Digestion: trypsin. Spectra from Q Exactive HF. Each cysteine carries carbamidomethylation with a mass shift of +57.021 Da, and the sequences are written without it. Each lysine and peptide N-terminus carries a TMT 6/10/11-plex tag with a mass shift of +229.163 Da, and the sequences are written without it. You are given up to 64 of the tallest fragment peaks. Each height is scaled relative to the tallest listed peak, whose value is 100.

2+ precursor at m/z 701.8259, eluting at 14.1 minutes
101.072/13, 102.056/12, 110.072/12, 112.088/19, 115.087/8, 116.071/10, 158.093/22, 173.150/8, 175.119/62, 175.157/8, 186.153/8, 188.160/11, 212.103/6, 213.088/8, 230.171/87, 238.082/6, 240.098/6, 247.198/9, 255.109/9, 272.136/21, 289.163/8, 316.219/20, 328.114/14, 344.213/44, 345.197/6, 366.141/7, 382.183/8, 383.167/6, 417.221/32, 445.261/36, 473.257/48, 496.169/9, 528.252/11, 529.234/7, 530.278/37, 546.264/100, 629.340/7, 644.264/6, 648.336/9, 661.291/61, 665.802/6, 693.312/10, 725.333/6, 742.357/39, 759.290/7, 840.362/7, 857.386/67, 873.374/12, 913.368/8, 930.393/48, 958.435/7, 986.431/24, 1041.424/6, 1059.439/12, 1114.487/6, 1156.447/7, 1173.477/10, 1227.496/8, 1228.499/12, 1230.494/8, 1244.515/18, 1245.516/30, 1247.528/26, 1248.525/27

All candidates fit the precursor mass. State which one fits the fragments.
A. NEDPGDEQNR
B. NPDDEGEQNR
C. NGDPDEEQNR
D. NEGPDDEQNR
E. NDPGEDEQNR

Pick D, NEGPDDEQNR. Totals of matched b and y ions: 13 for A, 9 for B, 9 for C, 15 for D and 11 for E.

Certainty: confident
Fragment assignments:
Q immonium: 101.072
E immonium: 102.056
R-NH3 immonium: 112.088
y1-NH3: 158.093
y1: 175.119
int. PD: 213.088
cleaved tag: 230.171
y2-NH3: 272.136
y2: 289.163
a1: 316.219
int. PDD: 328.114
b1: 344.213
y3: 417.221
a2: 445.261
b2: 473.257
y4-H2O: 528.252
y4-NH3: 529.234
b3: 530.278
y4: 546.264
y5-NH3: 644.264
y5: 661.291
precursor-NH3^2+: 693.312
b5-NH3: 725.333
b5: 742.357
y6-NH3: 759.290
b6-NH3: 840.362
b6: 857.386
y7: 873.374
y8-NH3: 913.368
y8: 930.393
a7: 958.435
b7: 986.431
y9-H2O: 1041.424
y9: 1059.439
b8: 1114.487